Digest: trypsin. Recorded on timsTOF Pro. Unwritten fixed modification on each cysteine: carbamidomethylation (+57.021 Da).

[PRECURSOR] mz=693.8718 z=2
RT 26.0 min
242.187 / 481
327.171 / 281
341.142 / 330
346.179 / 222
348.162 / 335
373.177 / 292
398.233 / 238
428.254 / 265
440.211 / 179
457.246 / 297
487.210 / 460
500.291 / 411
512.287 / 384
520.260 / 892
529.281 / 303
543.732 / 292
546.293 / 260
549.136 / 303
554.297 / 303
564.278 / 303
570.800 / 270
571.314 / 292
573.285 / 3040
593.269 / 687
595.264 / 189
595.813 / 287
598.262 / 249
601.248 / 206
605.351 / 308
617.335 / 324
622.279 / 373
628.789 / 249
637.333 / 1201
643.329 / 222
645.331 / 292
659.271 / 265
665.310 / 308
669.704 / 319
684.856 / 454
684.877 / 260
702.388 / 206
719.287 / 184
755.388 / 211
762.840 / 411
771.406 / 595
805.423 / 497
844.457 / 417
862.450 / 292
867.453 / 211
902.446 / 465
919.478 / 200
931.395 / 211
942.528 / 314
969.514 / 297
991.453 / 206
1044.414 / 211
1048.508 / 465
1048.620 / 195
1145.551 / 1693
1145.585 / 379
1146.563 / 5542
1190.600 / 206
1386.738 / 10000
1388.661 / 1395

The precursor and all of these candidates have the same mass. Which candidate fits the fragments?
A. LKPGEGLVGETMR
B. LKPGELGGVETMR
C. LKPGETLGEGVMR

A: LKPGEGLVGETMR. Ion matches (b and y): 8 for A, 6 for B and 6 for C.

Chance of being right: 0.99
Identified fragments:
y5+ 593.269
y7+ 805.423
y8+ 862.450
y10+ 1048.508
y11+ 1145.551
y11++ 573.285
y12++ 637.333
b2+ 242.187
y11-H2O++ 564.278
p-H2O++ 684.877
p+ 1386.738